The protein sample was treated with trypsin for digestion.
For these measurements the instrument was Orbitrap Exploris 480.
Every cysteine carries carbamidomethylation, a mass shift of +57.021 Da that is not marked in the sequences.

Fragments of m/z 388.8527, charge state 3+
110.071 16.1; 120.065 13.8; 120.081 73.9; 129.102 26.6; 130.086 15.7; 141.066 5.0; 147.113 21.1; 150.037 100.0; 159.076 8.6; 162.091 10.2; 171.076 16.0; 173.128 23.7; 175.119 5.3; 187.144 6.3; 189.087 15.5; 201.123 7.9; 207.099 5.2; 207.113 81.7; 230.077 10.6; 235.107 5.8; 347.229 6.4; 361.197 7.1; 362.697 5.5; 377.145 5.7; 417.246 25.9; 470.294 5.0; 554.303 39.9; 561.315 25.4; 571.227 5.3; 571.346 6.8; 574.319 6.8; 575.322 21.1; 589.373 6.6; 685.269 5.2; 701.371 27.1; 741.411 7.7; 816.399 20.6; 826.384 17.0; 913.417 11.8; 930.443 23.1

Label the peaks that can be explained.
y1 +K 147.113 | y4 +GNV 417.246 | y5 +H 554.303 | y6 +F 701.371 | y7 +D 816.399 | y8 +N 930.443 | b2 +SF 235.107 | y1-H2O 129.102 | y1-NH3 130.086 | y8-NH3 913.417 | a2 207.113 | ND internal 230.077 | FND internal 377.145 | Imm-H 110.071 | Imm-F 120.081

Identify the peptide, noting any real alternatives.
SFNDFHGNVK
Assignment confidence: near certain